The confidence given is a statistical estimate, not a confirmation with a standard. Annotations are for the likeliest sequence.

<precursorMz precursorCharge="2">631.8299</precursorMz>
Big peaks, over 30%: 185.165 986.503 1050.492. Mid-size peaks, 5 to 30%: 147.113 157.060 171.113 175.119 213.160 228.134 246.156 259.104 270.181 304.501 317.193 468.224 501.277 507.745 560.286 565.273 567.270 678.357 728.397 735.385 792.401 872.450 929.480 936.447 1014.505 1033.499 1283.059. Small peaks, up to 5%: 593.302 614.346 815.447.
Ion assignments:
int. LG 171.113
y1 175.119
a2 185.165
b2 213.160
int. LGG 228.134
y2 246.156
int. GGGS 259.104
b3 270.181
y3 317.193
y5-CH4SO 501.277
y5 565.273
y6 678.357
y7 735.385
y8 792.401
y11-CH4SO 929.480
y10 936.447
y12-CH4SO 986.503
y12 1050.492
Peptide matches:
#1 VLGGGSGGITM[Oxidation]AAR, almost certain
PTMs: oxidation on M11; Cleavages seen: 10 of 13; Protein: Sulfide:quinone oxidoreductase, mitochondrial (SQOR, Q9Y6N5); Protein's organism: Homo sapiens; Neutral mass: 1261.645 Da; Residues whose order the peaks leave open: V1-L2, G5-S6, T10-M11

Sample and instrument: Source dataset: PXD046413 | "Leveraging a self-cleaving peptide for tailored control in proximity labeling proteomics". organism=Homo sapiens. Sample conditions: material: cells; extract: streptavidin pull-down of biotinylated proteins. Enzyme: trypsin. The mass spectrometer was Q Exactive HF. Multiply charged fragments may be listed at their singly charged m/z, since the data were charge-deconvoluted.